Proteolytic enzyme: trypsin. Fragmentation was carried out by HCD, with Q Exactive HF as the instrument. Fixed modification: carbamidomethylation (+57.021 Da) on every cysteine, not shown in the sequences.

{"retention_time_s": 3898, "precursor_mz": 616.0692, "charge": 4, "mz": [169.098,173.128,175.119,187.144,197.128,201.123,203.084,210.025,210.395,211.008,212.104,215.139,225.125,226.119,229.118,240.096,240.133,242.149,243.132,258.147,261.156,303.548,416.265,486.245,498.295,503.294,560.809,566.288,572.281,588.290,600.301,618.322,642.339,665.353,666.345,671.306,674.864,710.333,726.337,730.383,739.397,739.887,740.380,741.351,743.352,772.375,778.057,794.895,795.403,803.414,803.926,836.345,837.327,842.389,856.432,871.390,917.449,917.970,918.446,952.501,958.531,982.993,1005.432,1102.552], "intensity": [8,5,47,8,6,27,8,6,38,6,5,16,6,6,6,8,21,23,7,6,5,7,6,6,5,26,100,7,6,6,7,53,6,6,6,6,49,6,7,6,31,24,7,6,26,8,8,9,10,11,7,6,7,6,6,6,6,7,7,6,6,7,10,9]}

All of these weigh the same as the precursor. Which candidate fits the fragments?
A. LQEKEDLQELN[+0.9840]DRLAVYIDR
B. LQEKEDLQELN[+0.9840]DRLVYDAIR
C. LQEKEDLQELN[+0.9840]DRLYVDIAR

Result: A, LQEKEDLQELN[+0.9840]DRLAVYIDR.

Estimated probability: 0.99
Assignments: 560.809 -> y9++, 618.322 -> y10++, 674.864 -> y11++, 175.119 -> y1, 739.397 -> y12++, 201.123 -> internal DL-CO, 503.294 -> y8++, 743.352 -> b6, 242.149 -> b2, 240.133 -> internal EK-H2O, 215.139 -> internal EL-CO, 803.414 -> y13++, 795.403 -> y13-NH3++ M+1, 794.895 -> y13-NH3++, 566.288 -> y4, 243.132 -> internal EL, 726.337 -> b6-NH3, 730.383 -> y12-H2O++, 258.147 -> internal EK, 225.125 -> b2-NH3, 856.432 -> b7, 229.118 -> internal DL, 665.353 -> y5, 666.345 -> y11-NH3++